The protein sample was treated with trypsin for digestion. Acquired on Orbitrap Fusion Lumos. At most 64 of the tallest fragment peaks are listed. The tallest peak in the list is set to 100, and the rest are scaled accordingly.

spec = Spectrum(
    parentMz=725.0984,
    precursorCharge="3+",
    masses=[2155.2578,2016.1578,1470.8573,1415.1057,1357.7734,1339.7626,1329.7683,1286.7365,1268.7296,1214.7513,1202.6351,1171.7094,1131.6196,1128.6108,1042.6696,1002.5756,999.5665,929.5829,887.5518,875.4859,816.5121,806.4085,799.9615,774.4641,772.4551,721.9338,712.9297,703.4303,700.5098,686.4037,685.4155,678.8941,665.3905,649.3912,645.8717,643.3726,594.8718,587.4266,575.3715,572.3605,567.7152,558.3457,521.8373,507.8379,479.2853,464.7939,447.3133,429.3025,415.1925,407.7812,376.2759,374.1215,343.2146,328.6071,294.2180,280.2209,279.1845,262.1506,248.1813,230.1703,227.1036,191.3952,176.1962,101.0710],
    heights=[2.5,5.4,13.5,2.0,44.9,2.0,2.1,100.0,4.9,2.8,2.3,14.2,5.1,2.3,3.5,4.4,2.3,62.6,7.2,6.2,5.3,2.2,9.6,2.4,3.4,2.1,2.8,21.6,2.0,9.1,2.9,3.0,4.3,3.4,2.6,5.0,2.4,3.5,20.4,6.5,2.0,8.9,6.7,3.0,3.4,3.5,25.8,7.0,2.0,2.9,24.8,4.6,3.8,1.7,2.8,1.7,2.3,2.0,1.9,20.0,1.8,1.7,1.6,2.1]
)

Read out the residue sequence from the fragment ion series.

With a charge of 3+, the precursor at m/z 725.0984 amounts to 2172.273 Da as a neutral molecule.

y series from the C-terminal end, starting value H2O + H+ (19.018):
y1 376.2759: +357.2581 = K(+229.16)
y2 447.3133: +71.0374 = A
y3 575.3715: +128.0582 = Q
y4 703.4303: +128.0588 = Q
y5 816.5121: +113.0818 = L/I
y6 887.5518: +71.0397 = A
y7 1002.5756: +115.0238 = D
y8 1131.6196: +129.0440 = E
How far from the last y ion to MH+? 1041.66 = a gap (residues unknown)

The b ladder begins at 1.007 (a proton) and is read from the N-terminus:
b1 587.4266: +586.4193 = K(+229.16) with the terminal +229.16
b2 700.5098: +113.0832 = L/I
b4 929.5829: +229.0731 = a gap that could be D + N
b5 1042.6696: +113.0867 = L/I
b6 1171.7094: +129.0398 = E
b7 1286.7365: +115.0271 = D
b8 1357.7734: +71.0369 = A
b9 1470.8573: +113.0839 = L/I

So far the sequence reads (+229.16)-K(+229.16)L[gap 229.0731]LEDALQQAK(+229.16), with masses in place of the unread parts. Read L as L or I.

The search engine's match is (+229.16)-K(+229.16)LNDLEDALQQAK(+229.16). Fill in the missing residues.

229.0731 = ND (calculated 229.070)
Total: 2172.272 Da calculated, 2172.273 Da from the precursor.

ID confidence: confident, 99%
Ion assignments: 376.28 = y1, 447.31 = y2, 575.37 = y3, 703.43 = y4, 816.51 = y5, 887.55 = y6, 1002.58 = y7, 1131.62 = y8, 587.43 = b1, 294.22 = b1 2+, 700.51 = b2, 407.78 = b3 2+, 929.58 = b4, 1042.67 = b5, 521.84 = b5 2+, 1171.71 = b6, 1286.74 = b7, 1357.77 = b8, 1470.86 = b9, 799.96 = b10 2+, 429.30 = y2-H2O, 558.35 = y3-NH3, 685.42 = y4-H2O, 686.40 = y4-NH3, 1268.73 = b7-H2O, 1339.76 = b8-H2O, 101.07 = Q immonium, 230.17 = whole tag